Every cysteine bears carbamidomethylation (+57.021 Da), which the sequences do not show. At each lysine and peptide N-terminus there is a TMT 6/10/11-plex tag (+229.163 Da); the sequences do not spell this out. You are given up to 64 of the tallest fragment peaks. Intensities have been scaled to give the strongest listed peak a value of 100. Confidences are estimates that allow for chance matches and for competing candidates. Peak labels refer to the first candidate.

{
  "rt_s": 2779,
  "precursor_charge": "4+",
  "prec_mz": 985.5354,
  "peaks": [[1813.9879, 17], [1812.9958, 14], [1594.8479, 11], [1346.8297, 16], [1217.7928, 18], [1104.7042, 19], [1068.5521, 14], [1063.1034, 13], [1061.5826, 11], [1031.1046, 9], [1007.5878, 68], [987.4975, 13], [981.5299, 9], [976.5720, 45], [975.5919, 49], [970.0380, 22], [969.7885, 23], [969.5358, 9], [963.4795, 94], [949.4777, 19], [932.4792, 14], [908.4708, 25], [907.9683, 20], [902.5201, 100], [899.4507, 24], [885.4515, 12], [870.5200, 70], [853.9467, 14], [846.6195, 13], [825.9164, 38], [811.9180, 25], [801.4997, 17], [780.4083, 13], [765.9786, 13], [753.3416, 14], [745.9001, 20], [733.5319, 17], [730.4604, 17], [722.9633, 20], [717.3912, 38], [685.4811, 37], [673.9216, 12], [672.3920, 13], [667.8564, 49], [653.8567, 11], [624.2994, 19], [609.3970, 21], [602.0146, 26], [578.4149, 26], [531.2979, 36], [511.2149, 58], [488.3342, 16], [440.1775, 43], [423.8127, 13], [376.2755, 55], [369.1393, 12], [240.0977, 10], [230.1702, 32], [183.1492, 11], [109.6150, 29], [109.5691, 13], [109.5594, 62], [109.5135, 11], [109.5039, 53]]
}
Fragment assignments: 376.2755 (y1 +K) | 685.4811 (y4 +PVL) | 578.4149 (y6^2 +LK) | 722.9633 (y9^2 +SSD) | 902.5201 (y12^2 +PM[Oxidation]D) | 602.0146 (y12^3) | 1007.5878 (y14^2 +PI) | 1061.5826 (b5) | 531.2979 (b5^2) | 667.8564 (b7^2 +LC) | 717.3912 (b8^2 +V) | 745.9001 (b9^2 +G) | 825.9164 (b10^2 +C) | 899.4507 (b11^2 +F) | 963.4795 (b12^2 +Q) | 1068.5521 (b14^2 +PI) | 870.5200 (y12-64^2) | 975.5919 (y14-64^2) | 1063.1034 (y15-17^2) | 969.5358 (parent-64^4) | 230.1702 (tag ion) | 969.7885 (parent-64^4 isotope) | 970.0380 (parent-64^4 2nd isotope)
Candidate: KTEEDLCVGCFQPIPM[Oxidation]DSSDLKPVLK - probable, 90%
Modifications: oxidation on M16; Calculated mass: 3938.1015 Da; Cleavages seen: 12 of 25; Neutral mass: 3938.112 Da

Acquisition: In terms of species, the sample is from Rattus norvegicus. Sample conditions: material: adenohypophysis; multiplexed conditions: negative control and GnRH (gonadorelin) treated. Protease for the digest: trypsin. Spectra from Q Exactive HF, fragmentation method HCD.